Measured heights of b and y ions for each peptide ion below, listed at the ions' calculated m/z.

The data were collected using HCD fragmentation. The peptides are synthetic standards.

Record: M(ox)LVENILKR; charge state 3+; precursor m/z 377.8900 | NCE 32
175.1190 100 y1
208.6526 6 y3++
261.1267 5 b2
265.1947 4 y4++
303.2139 72 y2
322.2161 10 y5++
360.1952 5 b3
386.7374 18 y6++
416.2980 93 y3
436.2716 12 y7++
529.3820 18 y4
643.4250 37 y5
772.4676 33 y6

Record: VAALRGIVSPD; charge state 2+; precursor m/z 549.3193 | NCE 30
171.1128 7 b2
231.0975 100 y2
242.1499 2 b3
318.1296 28 y3
341.2239 1 b7++
434.2742 1 b9++
511.3351 3 b5
681.4406 8 b7
743.4046 2 y7
780.5090 33 b8
856.4887 2 y8
867.5411 63 b9
927.5258 10 y9
998.5629 4 y10

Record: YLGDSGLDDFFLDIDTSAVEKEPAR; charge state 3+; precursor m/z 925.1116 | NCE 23
277.1547 38 b2
334.1761 6 b3
343.2088 9 y3
449.2031 15 b4
536.2351 9 b5
658.3463 6 y12++
706.3406 6 b7
715.8597 9 y13++
729.3890 6 y6
772.4017 12 y14++
821.3676 3 b8
828.4574 3 y7
845.9360 15 y15++
976.9836 15 y17++
1034.4971 35 y18++
1087.5742 3 y10
1091.0392 12 y19++
1119.5499 32 y20++
1163.0659 29 y21++
1202.6012 6 y11
1220.5793 12 y22++
1249.0901 100 y23++
1305.6321 6 y24++
1315.6852 3 y12

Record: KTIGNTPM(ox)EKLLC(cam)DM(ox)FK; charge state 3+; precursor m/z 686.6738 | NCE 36
147.1128 93 y1
230.1499 50 b2
294.1812 93 y2
343.2340 21 b3
400.2554 7 b4
441.2166 71 y3
514.2984 14 b5
535.7723 7 y8++
556.2436 36 y4
615.3461 79 b6
716.2742 79 y5
722.3376 57 y11++
772.8615 14 y12++
809.4024 14 b14++
829.3583 100 y6
858.3937 14 y14++
882.9201 36 b15++
914.9357 7 y15++
942.4423 71 y7
965.4596 7 y16++
988.4768 14 b9
1070.5374 21 y8
1199.5798 14 y9
1443.6681 14 y11